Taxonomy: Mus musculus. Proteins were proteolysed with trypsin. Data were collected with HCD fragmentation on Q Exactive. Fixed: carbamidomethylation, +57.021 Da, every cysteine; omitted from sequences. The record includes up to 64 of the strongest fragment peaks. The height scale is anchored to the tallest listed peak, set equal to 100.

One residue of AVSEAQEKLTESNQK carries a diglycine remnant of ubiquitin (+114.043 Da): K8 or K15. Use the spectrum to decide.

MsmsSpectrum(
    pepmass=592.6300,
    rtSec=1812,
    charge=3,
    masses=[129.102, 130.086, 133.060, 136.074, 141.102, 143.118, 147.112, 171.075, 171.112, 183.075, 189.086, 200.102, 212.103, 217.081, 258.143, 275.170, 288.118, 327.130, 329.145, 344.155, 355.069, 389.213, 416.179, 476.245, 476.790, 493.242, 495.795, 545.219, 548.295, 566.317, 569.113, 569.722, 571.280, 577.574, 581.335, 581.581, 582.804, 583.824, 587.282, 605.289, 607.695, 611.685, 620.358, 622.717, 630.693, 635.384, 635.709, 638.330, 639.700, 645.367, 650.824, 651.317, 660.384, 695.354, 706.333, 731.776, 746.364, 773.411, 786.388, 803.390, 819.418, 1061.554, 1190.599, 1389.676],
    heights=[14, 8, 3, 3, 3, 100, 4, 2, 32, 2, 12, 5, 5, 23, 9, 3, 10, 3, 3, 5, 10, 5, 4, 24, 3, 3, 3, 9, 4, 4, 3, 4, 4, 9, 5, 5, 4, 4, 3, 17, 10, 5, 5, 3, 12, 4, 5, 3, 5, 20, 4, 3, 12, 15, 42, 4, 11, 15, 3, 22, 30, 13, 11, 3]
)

The evidence from y(4) at 476.245, y(6) at 706.333 and y(7) at 819.418 fits K8 and not K15. The modified residue is K8: AVSEAQEK(gg)LTESNQK.

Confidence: very high, 99%
Fragment matches:
  129.102 y(1)-H2O
  130.086 y(1)-NH3
  143.118 a(2)
  147.112 y(1)
  171.112 b(2)
  189.086 int SE-CO
  200.102 int AQ
  217.081 int SE
  258.143 b(3)
  275.170 y(2)
  288.118 int SEA
  329.145 int EAQ
  389.213 y(3)
  416.179 int SEAQ
  476.245 y(4)
  571.280 int AQEK(gg)
  587.282 y(5)-H2O
  605.289 y(5)
  650.824 b(11)++
  651.317 y(10)-NH3++
  695.354 y(11)++
  706.333 y(6)
  803.390 y(13)++
  819.418 y(7)
  1061.554 y(8)
  1190.599 y(9)
  1389.676 y(11)